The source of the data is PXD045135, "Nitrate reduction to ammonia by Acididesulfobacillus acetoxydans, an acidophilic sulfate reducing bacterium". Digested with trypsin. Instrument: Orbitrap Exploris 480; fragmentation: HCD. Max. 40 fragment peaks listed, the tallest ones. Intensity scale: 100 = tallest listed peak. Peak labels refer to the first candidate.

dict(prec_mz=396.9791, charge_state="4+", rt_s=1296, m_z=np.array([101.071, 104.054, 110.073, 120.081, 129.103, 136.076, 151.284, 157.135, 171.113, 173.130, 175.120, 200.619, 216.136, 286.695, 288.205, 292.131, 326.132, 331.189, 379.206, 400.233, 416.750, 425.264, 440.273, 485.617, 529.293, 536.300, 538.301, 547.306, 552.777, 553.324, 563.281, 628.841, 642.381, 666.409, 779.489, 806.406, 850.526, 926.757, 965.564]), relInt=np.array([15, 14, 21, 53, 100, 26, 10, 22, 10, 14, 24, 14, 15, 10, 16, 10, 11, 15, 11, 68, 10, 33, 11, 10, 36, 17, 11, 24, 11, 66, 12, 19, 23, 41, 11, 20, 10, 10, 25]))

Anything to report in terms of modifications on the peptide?
No, none.

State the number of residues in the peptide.
The peptide is 13 residues long.

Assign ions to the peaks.
101.071 [Q immonium], 110.073 [H immonium], 136.076 [Y immonium], 173.130 [a2], 175.120 [y1], 216.136 [int SK], 288.205 [y2], 292.131 [int YQ], 425.264 [y3], 536.300 [y4-NH3], 538.301 [y9-H2O(2+)], 547.306 [y9(2+)], 553.324 [y4], 628.841 [y10(2+)], 666.409 [y5], 779.489 [y6], 806.406 [b7], 850.526 [y7], 965.564 [y8]

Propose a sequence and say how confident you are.
1. LSKYQDALLQHIR (firm)

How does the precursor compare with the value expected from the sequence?
Theory gives m/z 396.9769; the error is then +5.6 ppm.

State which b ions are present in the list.
b7.